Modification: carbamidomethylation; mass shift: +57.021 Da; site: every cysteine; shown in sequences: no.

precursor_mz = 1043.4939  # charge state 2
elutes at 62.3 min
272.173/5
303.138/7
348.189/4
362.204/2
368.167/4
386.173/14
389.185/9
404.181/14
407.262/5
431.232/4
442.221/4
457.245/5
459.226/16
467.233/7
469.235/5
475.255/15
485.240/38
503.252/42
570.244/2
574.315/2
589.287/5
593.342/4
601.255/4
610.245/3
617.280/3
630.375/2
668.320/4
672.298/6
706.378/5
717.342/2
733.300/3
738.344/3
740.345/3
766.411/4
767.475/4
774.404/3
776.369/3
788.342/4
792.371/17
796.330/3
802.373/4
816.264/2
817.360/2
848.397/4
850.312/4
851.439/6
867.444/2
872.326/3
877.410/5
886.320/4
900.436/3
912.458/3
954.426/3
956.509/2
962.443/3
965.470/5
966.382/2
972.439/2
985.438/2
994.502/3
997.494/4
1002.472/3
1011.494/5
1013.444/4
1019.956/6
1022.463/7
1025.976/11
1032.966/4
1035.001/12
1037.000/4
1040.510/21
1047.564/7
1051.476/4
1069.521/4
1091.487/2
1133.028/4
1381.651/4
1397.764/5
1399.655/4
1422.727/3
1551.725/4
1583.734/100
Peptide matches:
- [Acetyl]-LM[Oxidation]TVPSDSTTGSSGNWLFK (0.90)
Modifications: acetylation on the N-terminus and oxidation on M2
Elemental formula: C91H140N22O32S
Calculated mass: 2084.9725 Da
Precursor error: +0.4 ppm
Matched intensity: 49%
Bonds covered: 9 of 18
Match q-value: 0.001
Protein's organism: Arabidopsis thaliana
Assignments:
mz,ion
407.262,y3
593.342,y4
851.439,y7
1399.655,y13
1583.734,y15
792.371,y15^2+
303.138,b2
404.181,b3
503.252,b4
802.373,b7
1091.487,b10
1381.651,y13-H2O
386.173,b3-H2O
485.240,b4-H2O
972.439,b9-H2O
475.255,a4
1011.494,precursor-CH4SO^2+

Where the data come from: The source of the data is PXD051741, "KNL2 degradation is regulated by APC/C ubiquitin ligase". Sample: Arabidopsis thaliana. Recorded for this sample: extract: IgG bead affinity purification, in-gel tryptic digest. Cleaved with trypsin. Acquired on maXis.